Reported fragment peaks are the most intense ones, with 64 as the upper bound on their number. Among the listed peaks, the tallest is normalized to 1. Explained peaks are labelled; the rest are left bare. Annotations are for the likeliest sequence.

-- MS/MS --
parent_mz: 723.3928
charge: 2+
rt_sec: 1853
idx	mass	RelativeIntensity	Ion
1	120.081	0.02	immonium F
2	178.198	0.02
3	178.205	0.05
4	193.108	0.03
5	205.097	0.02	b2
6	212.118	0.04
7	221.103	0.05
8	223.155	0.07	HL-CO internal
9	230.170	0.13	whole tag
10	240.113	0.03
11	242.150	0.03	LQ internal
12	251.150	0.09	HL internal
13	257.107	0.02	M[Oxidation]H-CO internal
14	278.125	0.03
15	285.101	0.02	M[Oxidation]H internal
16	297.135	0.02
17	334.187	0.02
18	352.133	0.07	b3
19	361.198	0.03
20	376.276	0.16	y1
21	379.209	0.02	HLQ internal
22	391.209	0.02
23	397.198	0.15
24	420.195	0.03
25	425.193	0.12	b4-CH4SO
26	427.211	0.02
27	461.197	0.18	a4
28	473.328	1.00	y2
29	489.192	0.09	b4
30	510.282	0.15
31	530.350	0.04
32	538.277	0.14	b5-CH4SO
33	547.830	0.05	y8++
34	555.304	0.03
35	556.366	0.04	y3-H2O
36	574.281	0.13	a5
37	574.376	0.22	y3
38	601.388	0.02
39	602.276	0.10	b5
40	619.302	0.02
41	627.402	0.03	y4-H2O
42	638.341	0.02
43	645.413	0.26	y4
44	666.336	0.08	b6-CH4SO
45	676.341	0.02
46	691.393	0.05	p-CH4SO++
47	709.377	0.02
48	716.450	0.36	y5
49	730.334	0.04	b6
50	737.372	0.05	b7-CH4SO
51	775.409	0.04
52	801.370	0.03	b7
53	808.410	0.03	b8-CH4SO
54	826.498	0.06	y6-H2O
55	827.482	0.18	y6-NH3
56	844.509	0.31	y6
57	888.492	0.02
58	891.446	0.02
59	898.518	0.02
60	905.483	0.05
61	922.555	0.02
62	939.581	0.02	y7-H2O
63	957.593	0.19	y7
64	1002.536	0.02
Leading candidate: FGM[Oxidation]HLQAATPK[TMT6plex], 0.99
Modifications: oxidation on M3 and a TMT 6/10/11-plex tag on K11; Molecular formula: C62[13C]4H105N16[15N]O17S; Calculated monoisotopic mass: 1444.7700 Da; Precursor error: +0.8 ppm; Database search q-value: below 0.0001; Organism: Mus musculus; Order not fixed by the main ion series: F1-G2

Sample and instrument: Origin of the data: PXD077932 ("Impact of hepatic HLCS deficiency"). Material from Mus musculus was analysed. The sample: run type: fraction series; material: liver; genotype: Hlcs floxed; time: 24 h fasted; tmt mix: eGFP-injected control and iCre-injected Hlcs liver knockout; fraction: 14. Proteins were proteolysed with trypsin. These are HCD spectra acquired on Orbitrap Fusion Lumos.